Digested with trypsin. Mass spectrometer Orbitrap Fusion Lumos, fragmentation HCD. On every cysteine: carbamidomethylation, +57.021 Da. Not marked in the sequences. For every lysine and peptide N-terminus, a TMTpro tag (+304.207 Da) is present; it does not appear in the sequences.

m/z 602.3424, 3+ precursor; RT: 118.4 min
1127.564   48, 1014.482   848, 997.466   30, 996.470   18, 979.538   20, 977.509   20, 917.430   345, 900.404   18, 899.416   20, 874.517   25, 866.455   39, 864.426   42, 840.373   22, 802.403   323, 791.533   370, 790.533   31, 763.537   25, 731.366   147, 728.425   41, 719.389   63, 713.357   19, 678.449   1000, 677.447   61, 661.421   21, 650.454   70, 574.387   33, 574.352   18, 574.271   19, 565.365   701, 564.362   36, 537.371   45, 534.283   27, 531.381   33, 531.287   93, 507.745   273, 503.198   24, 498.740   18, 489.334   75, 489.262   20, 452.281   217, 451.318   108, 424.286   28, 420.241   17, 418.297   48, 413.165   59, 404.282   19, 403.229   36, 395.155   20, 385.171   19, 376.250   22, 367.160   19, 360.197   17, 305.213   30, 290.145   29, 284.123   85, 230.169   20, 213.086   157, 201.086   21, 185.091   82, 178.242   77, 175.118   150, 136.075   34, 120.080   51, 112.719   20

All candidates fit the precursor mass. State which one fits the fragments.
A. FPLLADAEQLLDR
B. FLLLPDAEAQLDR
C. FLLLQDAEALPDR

(B)
Totals of matched b and y ions: 4 for A, 14 for B and 9 for C.

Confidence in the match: almost certain, 99%
Ion assignments: 175.118 (y1) | 290.145 (y2) | 403.229 (y3) | 531.287 (y4) | 731.366 (y6) | 802.403 (y7) | 917.430 (y8) | 1014.482 (y9) | 507.745 (y9^2) | 1127.564 (y10) | 452.281 (b1) | 565.365 (b2) | 678.449 (b3) | 791.533 (b4) | 713.357 (y6-H2O) | 899.416 (y8-H2O) | 900.404 (y8-NH3) | 996.470 (y9-H2O) | 498.740 (y9-H2O^2) | 424.286 (a1) | 537.371 (a2) | 650.454 (a3) | 763.537 (a4) | 185.091 (internal PD-CO) | 201.086 (internal AE) | 213.086 (internal PD) | 284.123 (internal PDA) | 413.165 (internal PDAE) | 120.080 (F immonium) | 305.213 (whole tag)